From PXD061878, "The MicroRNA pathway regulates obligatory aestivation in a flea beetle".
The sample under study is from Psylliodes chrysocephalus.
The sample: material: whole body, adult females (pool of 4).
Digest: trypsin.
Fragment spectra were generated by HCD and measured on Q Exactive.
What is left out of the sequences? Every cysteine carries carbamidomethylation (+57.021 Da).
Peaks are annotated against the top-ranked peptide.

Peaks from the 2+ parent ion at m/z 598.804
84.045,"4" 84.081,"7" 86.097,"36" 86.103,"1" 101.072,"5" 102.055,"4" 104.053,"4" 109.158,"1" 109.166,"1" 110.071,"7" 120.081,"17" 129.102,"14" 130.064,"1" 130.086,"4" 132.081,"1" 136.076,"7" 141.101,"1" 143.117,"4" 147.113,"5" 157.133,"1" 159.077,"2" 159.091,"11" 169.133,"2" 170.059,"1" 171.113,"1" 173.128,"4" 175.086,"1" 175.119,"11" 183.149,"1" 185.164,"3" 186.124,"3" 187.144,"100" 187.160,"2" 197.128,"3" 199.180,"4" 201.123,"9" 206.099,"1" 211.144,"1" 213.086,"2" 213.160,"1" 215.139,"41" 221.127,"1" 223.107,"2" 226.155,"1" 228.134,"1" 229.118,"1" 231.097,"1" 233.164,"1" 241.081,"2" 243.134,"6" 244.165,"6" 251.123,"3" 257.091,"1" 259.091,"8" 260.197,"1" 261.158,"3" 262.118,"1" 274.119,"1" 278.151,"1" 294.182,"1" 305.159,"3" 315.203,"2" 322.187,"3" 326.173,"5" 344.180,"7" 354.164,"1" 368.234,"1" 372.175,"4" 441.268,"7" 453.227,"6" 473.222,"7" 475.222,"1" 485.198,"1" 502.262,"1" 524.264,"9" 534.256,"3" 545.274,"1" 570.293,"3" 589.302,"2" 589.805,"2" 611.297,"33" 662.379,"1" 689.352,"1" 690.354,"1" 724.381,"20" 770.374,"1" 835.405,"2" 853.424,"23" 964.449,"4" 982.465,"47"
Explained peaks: 175.119 (y1); 322.187 (y2); 453.227 (y3); 524.264 (y4); 611.297 (y5); 724.381 (y6); 853.424 (y7); 982.465 (y8); 215.139 (b2); 344.180 (b3); 473.222 (b4); 305.159 (y2-17); 835.405 (y7-18); 964.449 (y8-18); 197.128 (b2-18); 326.173 (b3-18); 187.144 (a2); 159.077 (int(SA)); 173.128 (int(IS-28)); 201.123 (int(IS)); 231.097 (int(EE-28)); 241.081 (int(EE-18)); 243.134 (int(LE)); 259.091 (int(EE)); 354.164 (int(LEE-18)); 372.175 (int(LEE)); 84.045 (immonium E-18); 86.097 (immonium L/I); 102.055 (immonium E); 104.053 (immonium M); 120.081 (immonium F)
Proposed sequence: TLEEISAMFR, confident
Mods: none
Molecular formula: C52H85N13O17S
Share of listed intensity explained: 74%
Bond coverage: 8 of 9
From protein: Major facilitator superfamily (MFS) profile domain-containing protein (PSYICH_LOCUS3484, A0A9P0CPH0)
Protein positions: 527-536
Stretches of unproven order: T1-L2